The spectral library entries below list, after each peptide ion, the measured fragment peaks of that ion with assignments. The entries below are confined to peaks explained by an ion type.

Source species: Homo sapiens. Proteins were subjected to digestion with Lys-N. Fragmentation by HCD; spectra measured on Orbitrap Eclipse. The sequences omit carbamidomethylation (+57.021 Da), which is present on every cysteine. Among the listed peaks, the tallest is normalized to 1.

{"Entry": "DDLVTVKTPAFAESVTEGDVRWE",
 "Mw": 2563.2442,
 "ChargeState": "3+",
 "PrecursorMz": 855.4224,
 "masses": [991.445, 589.309, 761.354, 890.401, 344.145, 120.081, 490.245, 1177.542, 443.211, 625.320, 1040.561, 872.470, 1090.523, 704.341, 544.259, 526.250, 1306.601, 231.062, 1187.616, 1456.731, 316.151, 334.141, 1116.055, 159.092, 643.320, 473.209, 270.144, 387.204, 130.050, 201.124, 629.835],
 "heights": [1.00, 0.61, 0.53, 0.40, 0.37, 0.25, 0.19, 0.19, 0.17, 0.15, 0.15, 0.14, 0.13, 0.13, 0.12, 0.12, 0.12, 0.11, 0.10, 0.09, 0.08, 0.08, 0.06, 0.06, 0.06, 0.06, 0.06, 0.05, 0.05, 0.05, 0.05],
 "annotation": ["y8", "y4", "y6", "y7", "b3", "imm. F", "y3", "y10", "b4", "b6-H2O", "b10", "b8", "y9", "y5", "b5", "b5-H2O", "y11", "b2", "b11", "b14-H2O", "a3", "y2", "b21^2+", "imm. W", "b6", "y3-NH3", "internal TPA", "internal PAFA", "y1-H2O", "internal VT", "b12^2+"]}
Confidence: 0.99